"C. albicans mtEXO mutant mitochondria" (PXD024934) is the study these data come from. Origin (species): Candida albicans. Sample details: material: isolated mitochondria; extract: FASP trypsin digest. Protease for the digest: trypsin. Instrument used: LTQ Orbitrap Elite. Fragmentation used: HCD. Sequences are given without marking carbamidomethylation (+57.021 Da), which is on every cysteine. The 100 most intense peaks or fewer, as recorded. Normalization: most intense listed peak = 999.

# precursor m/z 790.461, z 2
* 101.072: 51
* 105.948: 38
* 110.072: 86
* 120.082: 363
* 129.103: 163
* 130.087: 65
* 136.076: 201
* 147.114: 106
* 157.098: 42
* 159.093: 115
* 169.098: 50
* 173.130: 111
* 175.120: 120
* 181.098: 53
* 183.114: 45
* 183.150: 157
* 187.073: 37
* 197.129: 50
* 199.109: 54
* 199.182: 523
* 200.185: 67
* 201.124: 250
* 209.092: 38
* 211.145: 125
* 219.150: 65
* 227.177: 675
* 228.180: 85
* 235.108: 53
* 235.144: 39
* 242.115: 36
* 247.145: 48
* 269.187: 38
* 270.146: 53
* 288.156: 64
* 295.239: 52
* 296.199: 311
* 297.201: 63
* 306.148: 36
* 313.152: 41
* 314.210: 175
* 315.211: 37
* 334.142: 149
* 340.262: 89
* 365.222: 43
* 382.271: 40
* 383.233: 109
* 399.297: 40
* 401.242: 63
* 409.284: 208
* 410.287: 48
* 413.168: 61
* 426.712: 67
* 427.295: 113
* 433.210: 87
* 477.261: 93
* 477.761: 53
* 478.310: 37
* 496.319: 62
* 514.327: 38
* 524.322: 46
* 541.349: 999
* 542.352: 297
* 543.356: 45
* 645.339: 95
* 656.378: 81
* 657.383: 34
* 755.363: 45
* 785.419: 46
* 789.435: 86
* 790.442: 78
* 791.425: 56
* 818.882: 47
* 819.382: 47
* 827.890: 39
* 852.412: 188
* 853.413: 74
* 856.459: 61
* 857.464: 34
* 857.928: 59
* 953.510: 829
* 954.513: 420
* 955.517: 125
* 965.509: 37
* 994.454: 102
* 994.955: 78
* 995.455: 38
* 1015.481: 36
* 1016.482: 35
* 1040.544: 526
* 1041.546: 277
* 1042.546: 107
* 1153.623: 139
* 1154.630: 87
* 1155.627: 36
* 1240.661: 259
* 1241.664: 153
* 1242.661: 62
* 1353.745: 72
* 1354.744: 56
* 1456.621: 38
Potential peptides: {"LLLSLSPAEDPLGVR": "99%"}
PTMs: none
Formula: C71H122N18O22
Explained intensity: 71%
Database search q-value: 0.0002
Protein: Ribosome quality control complex subunit 1 (CAALFM_C207610CA, A0A1D8PHX5)
Location: 443-457
Organism: Candida albicans
Identified fragments:
175.12 y1
541.35 y5
656.38 y6
785.42 y7
856.46 y8
953.51 y9
477.26 y9^2+
1040.54 y10
1153.62 y11
1240.66 y12
1353.75 y13
227.18 b2
340.26 b3
427.30 b4
524.32 y5-NH3
409.28 b4-H2O
199.18 a2
399.30 a4
129.10 internal-GV-CO
157.10 internal-GV
169.10 internal-PA
173.13 internal-LS-CO
183.11 internal-LS-H2O
183.15 internal-PL-CO
201.12 internal-LS
211.15 internal-PL
270.15 internal-SLS-H2O
288.16 internal-SLS
296.20 internal-LLS-H2O
314.21 internal-LLS
401.24 internal-LSLS
413.17 internal-PAED
200.19 a2 isotope
228.18 b2 isotope
297.20 internal-LLS-H2O isotope
315.21 internal-LLS isotope
410.29 b4-H2O isotope
477.76 y9^2+ isotope
542.35 y5 isotope
543.36 y5 2nd isotope
657.38 y6 isotope
857.46 y8 isotope
954.51 y9 isotope
955.52 y9 2nd isotope
1041.55 y10 isotope
1042.55 y10 2nd isotope
1154.63 y11 isotope
1155.63 y11 2nd isotope
1241.66 y12 isotope
1242.66 y12 2nd isotope
1354.74 y13 isotope